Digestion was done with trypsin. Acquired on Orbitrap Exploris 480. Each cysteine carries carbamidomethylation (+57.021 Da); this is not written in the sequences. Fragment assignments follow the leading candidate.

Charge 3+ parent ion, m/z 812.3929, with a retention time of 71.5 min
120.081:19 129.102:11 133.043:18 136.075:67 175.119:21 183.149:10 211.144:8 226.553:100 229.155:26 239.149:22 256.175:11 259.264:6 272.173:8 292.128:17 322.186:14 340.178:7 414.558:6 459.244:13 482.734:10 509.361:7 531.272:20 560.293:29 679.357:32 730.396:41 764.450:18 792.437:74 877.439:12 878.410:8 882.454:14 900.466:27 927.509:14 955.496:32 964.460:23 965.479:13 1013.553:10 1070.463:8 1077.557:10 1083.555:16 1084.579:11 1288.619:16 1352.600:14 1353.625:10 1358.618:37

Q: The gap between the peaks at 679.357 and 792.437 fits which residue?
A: Peak-to-peak difference 113.080; matches leucine or isoleucine (L/I), residue mass 113.084.

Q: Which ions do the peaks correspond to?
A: 175.12 y1, 322.19 y2, 459.24 y3, 560.29 y4, 730.40 y6, 877.44 y7, 964.46 y8, 482.73 y8++, 1077.56 y9, 1352.60 y11, 256.18 b2, 679.36 b5, 340.18 b5++, 792.44 b6, 955.50 b7, 1083.56 b8, 1358.62 b10, 900.47 y8-CH4SO, 1013.55 y9-CH4SO, 239.15 b2-NH3, 120.08 b2-NH3++, 927.51 a7, 292.13 int YQ, 133.04 imm C(cam), 136.08 imm Y

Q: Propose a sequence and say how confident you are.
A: VRPYYIYQCDLSM(+15.99)GLTHFR - 99%

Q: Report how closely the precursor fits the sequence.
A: Theoretical m/z = 812.3927, thus error = +0.3 ppm.